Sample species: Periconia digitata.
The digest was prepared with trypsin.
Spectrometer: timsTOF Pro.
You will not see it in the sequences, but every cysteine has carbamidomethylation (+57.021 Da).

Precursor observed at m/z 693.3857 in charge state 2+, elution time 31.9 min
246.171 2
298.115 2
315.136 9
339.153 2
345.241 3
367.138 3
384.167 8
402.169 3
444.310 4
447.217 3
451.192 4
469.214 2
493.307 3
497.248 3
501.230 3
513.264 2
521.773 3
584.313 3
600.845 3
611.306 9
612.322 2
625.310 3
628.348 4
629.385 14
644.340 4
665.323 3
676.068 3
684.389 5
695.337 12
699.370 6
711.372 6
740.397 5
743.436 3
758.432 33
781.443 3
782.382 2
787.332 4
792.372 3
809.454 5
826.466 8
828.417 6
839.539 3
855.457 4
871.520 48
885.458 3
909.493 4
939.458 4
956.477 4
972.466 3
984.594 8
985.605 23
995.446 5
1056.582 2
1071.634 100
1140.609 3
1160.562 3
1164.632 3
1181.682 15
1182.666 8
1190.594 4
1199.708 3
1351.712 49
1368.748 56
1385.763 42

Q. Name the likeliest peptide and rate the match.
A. WQSLIEANVVVK
Probability: 0.99

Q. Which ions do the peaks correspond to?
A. 345.241 = y3; 444.310 = y4; 629.385 = y6; 758.432 = y7; 871.520 = y8; 984.594 = y9; 1071.634 = y10; 1199.708 = y11; 402.169 = b3; 628.348 = b5; 828.417 = b7; 1140.609 = b10; 1181.682 = y11-H2O; 1182.666 = y11-NH3; 298.115 = b2-NH3; 384.167 = b3-H2O; 497.248 = b4-H2O; 611.306 = b5-NH3; 684.389 = precursor-H2O^2; 1385.763 = precursor

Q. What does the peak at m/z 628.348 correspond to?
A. m/z 628.348 is assigned as b5, that is, the first 5 residues (WQSLI), charge 1+.